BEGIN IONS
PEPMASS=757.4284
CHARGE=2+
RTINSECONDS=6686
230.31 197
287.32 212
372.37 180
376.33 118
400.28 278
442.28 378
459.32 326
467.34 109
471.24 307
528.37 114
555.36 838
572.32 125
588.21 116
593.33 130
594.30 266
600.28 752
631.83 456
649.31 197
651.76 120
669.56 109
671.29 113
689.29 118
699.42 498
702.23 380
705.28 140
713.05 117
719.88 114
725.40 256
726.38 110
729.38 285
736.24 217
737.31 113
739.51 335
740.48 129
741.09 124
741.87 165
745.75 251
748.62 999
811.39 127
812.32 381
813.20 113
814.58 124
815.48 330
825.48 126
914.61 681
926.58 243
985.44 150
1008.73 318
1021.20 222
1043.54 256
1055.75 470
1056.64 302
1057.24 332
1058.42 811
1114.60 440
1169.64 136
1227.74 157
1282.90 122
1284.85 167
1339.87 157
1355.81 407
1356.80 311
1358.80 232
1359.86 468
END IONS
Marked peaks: 459.32 y4+ | 588.21 y5+ | 702.23 y6+ | 815.48 y7+ | 914.61 y8+ | 1043.54 y9+ | 1114.60 y10+ | 1227.74 y11+ | 287.32 b1+ | 400.28 b2+ | 471.24 b3+ | 600.28 b4+ | 699.42 b5+ | 812.32 b6+ | 926.58 b7+ | 1055.75 b8+ | 1169.64 b9+ | 1282.90 b10+ | 1339.87 b11+ | 372.37 a2+ | 572.32 a4+ | 671.29 a5+ | 748.62 precursor-H2O++ | 813.20 b6+ isotope | 1056.64 b8+ isotope
Top candidate: (+229.16)-GLAEVLNENLGR
Assignment confidence: 99%
Mods: a TMT 6/10/11-plex tag on the N-terminus
Theoretical neutral mass: 1512.8463 Da
Intensity explained: 46%
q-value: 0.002
Source protein: GPR1/FUN34/yaaH family protein (PAPYR_6476, A0ABQ8UF80)
Protein positions: 178-189
Protein's organism: Paratrimastix pyriformis
Observed mass: 1512.842 Da
Termini: one end was not made by the enzyme

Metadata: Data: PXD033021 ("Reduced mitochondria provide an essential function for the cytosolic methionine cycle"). Taxon: Paratrimastix pyriformis. Sample details: material: cells; tmt channels: differential centrifugation subcellular fractions (LOPIT). Digestion enzyme: trypsin. The instrument in this experiment was Orbitrap Fusion; ions were fragmented by CID. MS2 resolution: low (0.5 m/z tolerance).